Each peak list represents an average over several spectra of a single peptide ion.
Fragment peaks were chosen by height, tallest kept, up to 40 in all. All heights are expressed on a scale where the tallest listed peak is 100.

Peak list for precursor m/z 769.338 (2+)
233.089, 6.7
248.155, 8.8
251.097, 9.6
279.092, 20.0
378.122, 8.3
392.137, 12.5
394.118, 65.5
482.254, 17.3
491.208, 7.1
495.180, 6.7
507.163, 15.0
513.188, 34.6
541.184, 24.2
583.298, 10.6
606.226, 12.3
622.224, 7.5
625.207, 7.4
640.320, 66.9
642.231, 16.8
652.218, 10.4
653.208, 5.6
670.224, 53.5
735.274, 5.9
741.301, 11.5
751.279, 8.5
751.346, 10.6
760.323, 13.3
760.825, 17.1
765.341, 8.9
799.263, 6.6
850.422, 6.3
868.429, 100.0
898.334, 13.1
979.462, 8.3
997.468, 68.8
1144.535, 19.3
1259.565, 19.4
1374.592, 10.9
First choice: YDDFEVEGTSFTK - 0.99
PTMs: none | Chemical formula: C69H96N14O26 | Calculated monoisotopic mass: 1536.6620 Da | Share of listed intensity explained: 90% | Residues whose order the peaks leave open: V6-E7, S10-F11, T12-K13
Marked peaks: 248.155 is y2; 251.097 is a2; 279.092 is b2; 378.122 is DDF internal; 392.137 is DFE internal; 394.118 is b3; 482.254 is y4; 491.208 is DFEV internal; 507.163 is DDFE internal; 513.188 is a4; 541.184 is b4; 583.298 is y5; 640.320 is y6; 642.231 is a5; 652.218 is b5-H2O; 670.224 is b5; 751.279 is b6-H2O; 751.346 is y7-H2O; 760.323 is precursor-H2O^2; 760.825 is precursor-H2O^2 13C; 850.422 is y8-H2O; 868.429 is y8; 898.334 is b7; 979.462 is y9-H2O; 997.468 is y9; 1144.535 is y10; 1259.565 is y11; 1374.592 is y12

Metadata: The sample derives from Zea mays. Fragmented using CID.